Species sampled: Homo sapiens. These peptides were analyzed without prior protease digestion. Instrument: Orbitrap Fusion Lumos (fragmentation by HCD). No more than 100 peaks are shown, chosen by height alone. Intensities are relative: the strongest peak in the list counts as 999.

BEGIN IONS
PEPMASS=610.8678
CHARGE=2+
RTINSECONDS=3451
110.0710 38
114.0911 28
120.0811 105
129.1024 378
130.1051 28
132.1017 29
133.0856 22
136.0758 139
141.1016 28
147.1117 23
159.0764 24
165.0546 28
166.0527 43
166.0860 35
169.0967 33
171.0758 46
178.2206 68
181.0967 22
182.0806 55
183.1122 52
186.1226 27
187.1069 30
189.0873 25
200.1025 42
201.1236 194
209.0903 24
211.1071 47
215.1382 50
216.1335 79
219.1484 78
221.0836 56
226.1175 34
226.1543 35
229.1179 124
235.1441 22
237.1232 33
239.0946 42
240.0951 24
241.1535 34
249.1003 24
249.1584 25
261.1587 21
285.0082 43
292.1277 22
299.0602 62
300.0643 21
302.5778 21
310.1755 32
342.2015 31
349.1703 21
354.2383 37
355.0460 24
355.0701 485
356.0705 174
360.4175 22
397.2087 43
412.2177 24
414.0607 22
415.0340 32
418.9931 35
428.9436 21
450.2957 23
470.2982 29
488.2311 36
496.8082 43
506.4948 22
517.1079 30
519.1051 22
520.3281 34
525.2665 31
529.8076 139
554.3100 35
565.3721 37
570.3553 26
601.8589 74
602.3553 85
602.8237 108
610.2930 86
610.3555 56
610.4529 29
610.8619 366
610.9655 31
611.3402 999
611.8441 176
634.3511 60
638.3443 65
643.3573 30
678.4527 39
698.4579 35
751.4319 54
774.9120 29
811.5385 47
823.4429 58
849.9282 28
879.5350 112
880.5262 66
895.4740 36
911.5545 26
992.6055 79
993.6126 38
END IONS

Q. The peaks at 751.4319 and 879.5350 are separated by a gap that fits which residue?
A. The observed gap, 128.1031, agrees with the residue mass of lysine (K), 128.0950.

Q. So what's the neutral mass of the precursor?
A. The value is 1219.721 Da, the product of (m/z − 1.00728) and 2.

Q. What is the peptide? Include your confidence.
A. EVIKLLQSKY - 0.99

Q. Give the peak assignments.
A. 182.08 y1; 310.18 y2; 397.21 y3; 525.27 y4; 638.34 y5; 751.43 y6; 879.54 y7; 992.61 y8; 496.81 y8 2+; 229.12 b2; 342.20 b3; 470.30 b4; 911.55 b8; 520.33 b9 2+; 211.11 b2-H2O; 565.37 b5-H2O; 678.45 b6-H2O; 201.12 a2; 601.86 parent-H2O 2+; 602.36 parent-NH3 2+; 610.86 parent 2+; 136.08 Imm-Y; 993.61 y8 isotope

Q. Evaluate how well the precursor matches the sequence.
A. m/z calculated: 610.8661. Resulting error: +2.8 ppm.

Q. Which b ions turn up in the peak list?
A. b2, b3, b4, b8 and b9.

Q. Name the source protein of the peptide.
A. N-acylneuraminate-9-phosphatase (NANP, Q8TBE9), residues 30 to 39.

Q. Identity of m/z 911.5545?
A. The signal at m/z 911.5545 corresponds to b8, namely the first 8 residues (EVIKLLQS), charge 1+.